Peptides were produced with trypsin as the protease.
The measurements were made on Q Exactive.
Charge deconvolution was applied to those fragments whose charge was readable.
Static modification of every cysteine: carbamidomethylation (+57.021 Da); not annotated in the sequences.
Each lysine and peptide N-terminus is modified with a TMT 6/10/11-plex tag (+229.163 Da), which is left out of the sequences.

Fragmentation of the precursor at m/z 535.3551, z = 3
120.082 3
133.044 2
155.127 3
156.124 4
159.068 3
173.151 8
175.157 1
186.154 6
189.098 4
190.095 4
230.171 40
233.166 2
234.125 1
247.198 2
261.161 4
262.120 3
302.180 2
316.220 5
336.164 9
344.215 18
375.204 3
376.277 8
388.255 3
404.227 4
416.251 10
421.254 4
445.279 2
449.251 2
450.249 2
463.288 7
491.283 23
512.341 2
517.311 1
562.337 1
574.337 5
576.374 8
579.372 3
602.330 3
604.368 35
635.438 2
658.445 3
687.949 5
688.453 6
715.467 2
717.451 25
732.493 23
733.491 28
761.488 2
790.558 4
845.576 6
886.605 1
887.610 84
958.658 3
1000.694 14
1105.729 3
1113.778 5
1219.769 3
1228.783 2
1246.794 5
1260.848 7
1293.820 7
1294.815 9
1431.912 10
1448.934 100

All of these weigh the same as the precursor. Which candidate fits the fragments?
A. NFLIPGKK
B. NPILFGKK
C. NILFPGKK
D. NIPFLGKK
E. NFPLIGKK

It is A, NFLIPGKK. A count of matched b and y ions gives 11 for A, 5 for B, 7 for C, 5 for D and 7 for E.

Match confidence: 99%
Fragment matches: 376.277 y1+ +K; 790.558 y3+ +GK; 887.610 y4+ +P; 1000.694 y5+ +I; 1113.778 y6+ +L; 1260.848 y7+ +F; 344.215 b1+ +N; 491.283 b2+ +F; 604.368 b3+ +L; 717.451 b4+ +I; 1228.783 b7+ +PGK; 316.220 a1+; 463.288 a2+; 576.374 a3+; 233.166 internal-FL-CO; 261.161 internal-FL; 512.341 internal-PGK; 120.082 immonium F; 230.171 cleaved tag